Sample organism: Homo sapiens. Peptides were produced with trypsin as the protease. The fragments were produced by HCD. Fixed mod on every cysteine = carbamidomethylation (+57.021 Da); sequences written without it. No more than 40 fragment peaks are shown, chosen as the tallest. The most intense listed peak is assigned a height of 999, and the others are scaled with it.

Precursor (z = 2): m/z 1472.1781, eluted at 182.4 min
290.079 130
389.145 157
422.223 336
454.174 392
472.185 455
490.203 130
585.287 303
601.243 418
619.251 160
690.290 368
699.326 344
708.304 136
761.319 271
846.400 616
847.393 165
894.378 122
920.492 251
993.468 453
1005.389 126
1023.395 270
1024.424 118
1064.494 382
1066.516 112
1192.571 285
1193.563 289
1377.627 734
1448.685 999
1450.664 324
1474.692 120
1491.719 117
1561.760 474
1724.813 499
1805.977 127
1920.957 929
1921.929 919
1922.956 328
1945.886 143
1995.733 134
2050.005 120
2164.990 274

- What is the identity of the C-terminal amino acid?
  K = lysine.

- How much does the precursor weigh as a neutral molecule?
  Multiplying (m/z − 1.00728) by 2 gives a neutral mass of 2942.342 Da.

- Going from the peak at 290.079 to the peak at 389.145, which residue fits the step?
  The spacing comes out at 99.066. That corresponds to valine (V), residue mass 99.068.

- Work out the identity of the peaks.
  {"y4": 422.223, "y5": 585.287, "y6": 699.326, "y7": 846.400, "y8": 993.468, "y9": 1064.494, "y10": 1192.571, "y12": 1377.627, "y13": 1448.685, "y14": 1561.760, "y15": 1724.813, "y17": 1920.957, "y18": 2050.005, "y19": 2164.990, "b2": 290.079, "b3": 389.145, "b4": 490.203, "b6": 708.304, "b8": 894.378, "b9": 1023.395, "b4-H2O": 472.185, "b5-H2O": 619.251, "b6-H2O": 690.290, "b7-H2O": 761.319, "b9-H2O": 1005.389}

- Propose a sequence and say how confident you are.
  ECVTFAADEPVYIAGQQAFFNYSTSK
Confidence: high, 99%

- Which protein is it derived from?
  Heterogeneous nuclear ribonucleoprotein L-like (HNRNPLL, Q8WVV9), residues 126 to 151.

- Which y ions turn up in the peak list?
  y4, y5, y6, y7, y8, y9, y10, y12, y13, y14, y15, y17, y18 and y19.